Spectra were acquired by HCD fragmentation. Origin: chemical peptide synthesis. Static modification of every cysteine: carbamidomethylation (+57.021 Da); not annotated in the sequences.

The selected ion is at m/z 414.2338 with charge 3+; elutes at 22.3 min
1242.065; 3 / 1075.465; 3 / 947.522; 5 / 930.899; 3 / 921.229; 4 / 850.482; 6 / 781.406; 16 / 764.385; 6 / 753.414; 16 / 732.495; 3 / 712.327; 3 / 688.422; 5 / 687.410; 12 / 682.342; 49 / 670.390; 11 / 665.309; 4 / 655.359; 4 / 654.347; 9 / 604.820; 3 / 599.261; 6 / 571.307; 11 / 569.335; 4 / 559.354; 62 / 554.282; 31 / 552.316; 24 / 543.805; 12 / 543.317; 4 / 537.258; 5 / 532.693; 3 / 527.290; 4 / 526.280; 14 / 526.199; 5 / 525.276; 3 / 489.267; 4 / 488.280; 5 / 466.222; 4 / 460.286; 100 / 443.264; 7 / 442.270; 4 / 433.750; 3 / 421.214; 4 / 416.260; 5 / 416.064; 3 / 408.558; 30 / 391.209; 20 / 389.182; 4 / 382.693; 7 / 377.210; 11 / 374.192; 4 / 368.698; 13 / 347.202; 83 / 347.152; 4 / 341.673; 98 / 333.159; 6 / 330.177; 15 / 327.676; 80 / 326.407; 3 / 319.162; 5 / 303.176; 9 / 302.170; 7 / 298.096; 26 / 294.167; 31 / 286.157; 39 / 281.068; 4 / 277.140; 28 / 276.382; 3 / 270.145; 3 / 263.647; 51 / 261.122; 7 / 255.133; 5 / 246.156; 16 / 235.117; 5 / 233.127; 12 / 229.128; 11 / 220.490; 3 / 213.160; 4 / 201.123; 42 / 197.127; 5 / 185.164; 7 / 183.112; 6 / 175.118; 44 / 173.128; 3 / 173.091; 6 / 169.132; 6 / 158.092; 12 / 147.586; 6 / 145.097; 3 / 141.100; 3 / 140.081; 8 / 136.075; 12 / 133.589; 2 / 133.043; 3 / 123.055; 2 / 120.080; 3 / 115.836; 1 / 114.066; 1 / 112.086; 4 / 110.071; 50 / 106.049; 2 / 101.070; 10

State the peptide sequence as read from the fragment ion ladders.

At charge 3+, a precursor m/z of 414.2338 gives a neutral mass of 1239.680 Da.

y ladder as read from the C-terminus, with water plus a proton (19.018) as the base:
y1 175.118: +156.100 = R
y2 246.156: +71.038 = A
y3 347.202: +101.046 = T
y4 460.286: +113.084 = L/I
y5 559.354: +99.068 = V
y6 687.410: +128.056 = Q
y7 850.482: +163.072 = Y
y8 947.522: +97.040 = P
Step from the last y ion to MH+: 293.16 = a gap, perhaps H + R

b ladder, read from the N-terminal end, beginning with a proton (1.007):
b2 294.167: +293.160 = a gap, perhaps H + R
b4 554.282: +260.115 = a gap, perhaps L/I + M(+15.99), or P + Y
b5 682.342: +128.060 = Q
b6 781.406: +99.064 = V

Partial sequence: [293.160]PYQVLTAR. L stands for leucine or isoleucine, which have the same mass.

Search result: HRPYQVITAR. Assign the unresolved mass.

- HR: calculated 293.160, observed 293.160
Peptide mass: 1239.684 Da (calculated).

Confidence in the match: 0.99
Ion assignments: 101.070 imm Q; 110.071 imm H; 112.086 imm R-NH3; 136.075 imm Y; 145.097 int TA-CO; 147.586 b2++; 158.092 y1-NH3+; 173.091 int TA; 175.118 y1+; 185.164 int VI-CO; 213.160 int VI; 229.128 y2-NH3+; 233.127 int PY-CO; 246.156 y2+; 261.122 int PY; 277.140 b2-NH3+; 294.167 b2+; 330.177 y3-NH3+; 333.159 b5-NH3++; 341.673 b5++; 347.202 y3+; 374.192 b3-NH3+; 382.693 b6-NH3++; 389.182 int PYQ; 391.209 b6++; 408.558 prec-NH3+++; 442.270 y4-H2O+; 443.264 y4-NH3+; 460.286 y4+; 489.267 b8-H2O++; 525.276 b9-NH3++; 537.258 b4-NH3+; 543.317 y9-H2O++; 543.805 y9-NH3++; 552.316 y9++; 554.282 b4+; 559.354 y5+; 654.347 a5+; 665.309 b5-NH3+; 670.390 y6-NH3+; 682.342 b5+; 687.410 y6+; 753.414 a6+; 764.385 b6-NH3+; 781.406 b6+; 850.482 y7+; 947.522 y8+